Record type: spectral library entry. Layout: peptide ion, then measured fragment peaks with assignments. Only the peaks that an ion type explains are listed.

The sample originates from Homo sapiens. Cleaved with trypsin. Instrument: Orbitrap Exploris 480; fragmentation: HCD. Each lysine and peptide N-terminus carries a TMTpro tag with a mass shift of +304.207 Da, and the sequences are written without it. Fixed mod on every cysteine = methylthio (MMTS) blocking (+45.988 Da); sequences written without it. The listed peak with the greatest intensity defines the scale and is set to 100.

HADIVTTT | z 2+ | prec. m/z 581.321
```text
110.071: I = 10 immonium H
120.066: I = 10 y1
203.103: I = 24 y2-H2O
221.113: I = 11 y2
305.215: I = 12 cleaved tag
371.214: I = 20 b4 2+
414.279: I = 7 a1
420.748: I = 3 b5 2+
442.274: I = 24 b1
513.311: I = 10 b2
628.337: I = 100 b3
713.428: I = 9 a4
741.422: I = 23 b4
840.490: I = 7 b5
```
Confidence in the match: very high, 99%

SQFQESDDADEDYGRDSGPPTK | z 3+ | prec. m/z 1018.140
```text
305.214: I = 61 cleaved tag
392.246: I = 86 b1
451.320: I = 47 y1
520.305: I = 100 b2
649.420: I = 95 y3
667.372: I = 46 b3
691.374: I = 71 y10 2+
746.475: I = 58 y4
795.428: I = 67 b4
803.493: I = 43 y5
813.410: I = 33 y12 2+
890.531: I = 44 y6
1241.564: I = 36 b8
```
Confidence in the match: very high, 99%